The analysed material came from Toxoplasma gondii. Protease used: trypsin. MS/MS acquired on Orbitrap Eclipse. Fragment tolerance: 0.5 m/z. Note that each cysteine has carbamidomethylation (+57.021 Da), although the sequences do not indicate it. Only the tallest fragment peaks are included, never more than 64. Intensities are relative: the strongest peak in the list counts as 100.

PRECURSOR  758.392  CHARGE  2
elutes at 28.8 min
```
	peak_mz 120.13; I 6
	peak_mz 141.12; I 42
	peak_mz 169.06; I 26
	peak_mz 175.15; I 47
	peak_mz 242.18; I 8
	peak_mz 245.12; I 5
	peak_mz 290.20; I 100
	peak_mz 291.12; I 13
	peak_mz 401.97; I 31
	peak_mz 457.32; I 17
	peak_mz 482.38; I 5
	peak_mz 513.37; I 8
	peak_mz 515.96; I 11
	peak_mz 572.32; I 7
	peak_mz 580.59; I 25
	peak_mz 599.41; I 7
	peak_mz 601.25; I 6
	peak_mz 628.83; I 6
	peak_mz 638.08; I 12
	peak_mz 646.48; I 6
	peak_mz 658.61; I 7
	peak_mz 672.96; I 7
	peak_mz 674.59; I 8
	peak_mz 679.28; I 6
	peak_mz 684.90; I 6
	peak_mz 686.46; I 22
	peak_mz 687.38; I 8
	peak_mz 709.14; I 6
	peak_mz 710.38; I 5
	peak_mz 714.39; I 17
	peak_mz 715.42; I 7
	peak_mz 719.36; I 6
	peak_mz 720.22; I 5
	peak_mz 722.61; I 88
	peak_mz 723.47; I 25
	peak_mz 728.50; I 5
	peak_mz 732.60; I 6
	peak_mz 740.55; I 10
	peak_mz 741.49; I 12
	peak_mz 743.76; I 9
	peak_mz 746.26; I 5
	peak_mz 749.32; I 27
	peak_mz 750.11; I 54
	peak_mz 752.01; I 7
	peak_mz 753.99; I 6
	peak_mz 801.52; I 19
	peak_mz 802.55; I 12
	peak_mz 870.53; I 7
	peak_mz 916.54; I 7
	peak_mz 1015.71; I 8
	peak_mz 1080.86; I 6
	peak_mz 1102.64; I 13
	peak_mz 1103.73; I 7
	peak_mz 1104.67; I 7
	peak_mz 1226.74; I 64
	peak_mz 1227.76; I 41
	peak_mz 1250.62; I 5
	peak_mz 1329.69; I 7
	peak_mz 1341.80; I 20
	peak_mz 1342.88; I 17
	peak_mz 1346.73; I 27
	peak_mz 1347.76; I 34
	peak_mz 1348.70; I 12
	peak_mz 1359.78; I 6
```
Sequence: LQDEIDRLKDDR, probability 99%
Chemical formula: C62H106N20O24 | Intensity explained: 44% | Observed mass: 1514.769 Da | Order not fixed by the main ion series: L1-Q2, L8-D10
Fragment assignments: 175.15 (y1), 290.20 (y2), 646.48 (y5), 401.97 (y6^2), 515.96 (y8^2), 580.59 (y9^2), 638.08 (y10^2), 242.18 (b2), 599.41 (b5), 714.39 (b6), 870.53 (b7), 1226.74 (b10), 1341.80 (b11), 628.83 (y10-H2O^2), 686.46 (a6), 749.32 (parent-H2O^2), 715.42 (b6 isotope), 1227.76 (b10 isotope), 1342.88 (b11 isotope)